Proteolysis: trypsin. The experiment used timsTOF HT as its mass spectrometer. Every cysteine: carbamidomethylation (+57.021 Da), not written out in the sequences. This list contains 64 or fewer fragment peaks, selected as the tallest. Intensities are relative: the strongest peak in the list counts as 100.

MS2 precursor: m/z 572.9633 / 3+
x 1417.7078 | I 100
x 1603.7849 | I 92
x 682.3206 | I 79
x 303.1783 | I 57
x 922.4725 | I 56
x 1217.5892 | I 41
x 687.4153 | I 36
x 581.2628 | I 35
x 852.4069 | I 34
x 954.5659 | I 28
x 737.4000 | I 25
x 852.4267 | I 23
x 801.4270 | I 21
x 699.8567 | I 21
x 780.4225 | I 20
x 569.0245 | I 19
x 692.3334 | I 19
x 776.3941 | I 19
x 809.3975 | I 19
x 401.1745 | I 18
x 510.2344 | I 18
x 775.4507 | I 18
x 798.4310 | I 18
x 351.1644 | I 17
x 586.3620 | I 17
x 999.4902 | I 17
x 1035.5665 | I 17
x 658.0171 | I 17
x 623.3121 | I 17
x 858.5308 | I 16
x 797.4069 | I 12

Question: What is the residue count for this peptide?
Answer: It contains 14 residues.

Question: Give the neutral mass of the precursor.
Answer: 1715.868 Da. Working: subtract the proton mass 1.00728 from the m/z, then multiply by 3.

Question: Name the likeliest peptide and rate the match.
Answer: LWLSHDLGITYDQR, probability 99%

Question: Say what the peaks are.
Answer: y2 = 303.18 | y3-NH3 = 401.17 | y4 = 581.26 | y5 = 682.32 | y7 = 852.43 | b8 = 922.47 | b9 = 1035.57 | y10 = 1217.59 | y12 = 1417.71 | y13 = 1603.78